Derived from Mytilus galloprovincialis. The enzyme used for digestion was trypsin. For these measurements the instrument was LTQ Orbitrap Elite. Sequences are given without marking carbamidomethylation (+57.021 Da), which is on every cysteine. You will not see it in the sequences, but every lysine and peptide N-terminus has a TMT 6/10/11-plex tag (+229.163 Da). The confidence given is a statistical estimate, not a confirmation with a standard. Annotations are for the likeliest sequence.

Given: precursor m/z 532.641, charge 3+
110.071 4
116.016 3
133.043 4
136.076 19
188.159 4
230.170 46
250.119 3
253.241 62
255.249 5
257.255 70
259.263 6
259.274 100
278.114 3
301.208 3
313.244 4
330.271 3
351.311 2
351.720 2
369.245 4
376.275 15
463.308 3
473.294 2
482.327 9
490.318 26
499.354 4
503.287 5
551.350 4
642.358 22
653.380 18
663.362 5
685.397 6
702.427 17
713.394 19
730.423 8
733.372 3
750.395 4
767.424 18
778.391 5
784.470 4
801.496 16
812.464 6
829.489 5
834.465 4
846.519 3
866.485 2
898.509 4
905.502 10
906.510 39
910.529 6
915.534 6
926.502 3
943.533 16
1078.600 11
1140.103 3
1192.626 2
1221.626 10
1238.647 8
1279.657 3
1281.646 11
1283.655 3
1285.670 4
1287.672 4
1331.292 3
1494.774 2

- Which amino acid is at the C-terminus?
  Residue: lysine (K).

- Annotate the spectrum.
  376.275 → y1
490.318 → y2
653.380 → y3
767.424 → y4
866.485 → y5
499.354 → b2
730.423 → b4
829.489 → b5
943.533 → b6
473.294 → y2-NH3
750.395 → y4-NH3
482.327 → b2-NH3
642.358 → b3-NH3
713.394 → b4-NH3
812.464 → b5-NH3
926.502 → b6-NH3
702.427 → a4
801.496 → a5
915.534 → a6
133.043 → imm. C(cam)
136.076 → imm. Y
230.170 → intact tag

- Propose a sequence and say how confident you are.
    RLCAVNYNK - 99%